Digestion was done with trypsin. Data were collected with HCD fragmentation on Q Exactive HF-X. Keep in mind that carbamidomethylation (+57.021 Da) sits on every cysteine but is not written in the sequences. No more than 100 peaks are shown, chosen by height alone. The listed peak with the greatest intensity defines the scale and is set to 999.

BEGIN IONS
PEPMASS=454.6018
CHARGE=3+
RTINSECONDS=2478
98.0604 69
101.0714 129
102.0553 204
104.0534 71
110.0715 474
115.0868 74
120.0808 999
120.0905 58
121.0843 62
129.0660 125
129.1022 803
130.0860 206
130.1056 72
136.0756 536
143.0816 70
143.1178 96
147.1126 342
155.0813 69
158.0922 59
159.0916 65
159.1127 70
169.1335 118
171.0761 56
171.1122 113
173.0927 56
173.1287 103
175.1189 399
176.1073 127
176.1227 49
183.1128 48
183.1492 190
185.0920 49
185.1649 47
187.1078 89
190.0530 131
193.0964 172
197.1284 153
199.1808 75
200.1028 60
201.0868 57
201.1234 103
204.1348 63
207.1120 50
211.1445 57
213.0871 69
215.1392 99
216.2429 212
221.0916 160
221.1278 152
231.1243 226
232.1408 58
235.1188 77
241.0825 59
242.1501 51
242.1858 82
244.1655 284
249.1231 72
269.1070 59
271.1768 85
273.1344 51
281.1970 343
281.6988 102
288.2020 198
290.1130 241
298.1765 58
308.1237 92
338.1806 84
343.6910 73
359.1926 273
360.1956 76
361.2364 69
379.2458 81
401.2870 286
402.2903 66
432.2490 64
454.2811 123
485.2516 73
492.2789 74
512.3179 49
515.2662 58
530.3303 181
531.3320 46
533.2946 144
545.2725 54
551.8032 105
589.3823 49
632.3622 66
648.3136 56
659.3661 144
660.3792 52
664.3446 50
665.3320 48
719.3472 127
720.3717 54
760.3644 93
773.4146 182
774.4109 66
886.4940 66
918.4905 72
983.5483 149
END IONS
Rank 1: LKHPINEEILR, probability 99%
Precursor error: +0.7 ppm
Matched intensity: 24%
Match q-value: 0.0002
Observed mass: 1360.784 Da
Order not fixed by the main ion series: L1-K2
Ions assigned:
Imm-E: 102.06
Imm-H: 110.07
y1-NH3: 158.09
y1: 175.12
y1 13C: 176.12
b2: 242.19
y2-NH3: 271.18
y2: 288.20
b3-H2O: 361.24
b3: 379.25
y3: 401.29
y3 13C: 402.29
y8++: 492.28
y4-H2O: 512.32
y4: 530.33
y4 13C: 531.33
y9-H2O++: 551.80
b5: 589.38
y5: 659.37
y6: 773.41
y6 13C: 774.41
y7: 886.49
y8: 983.55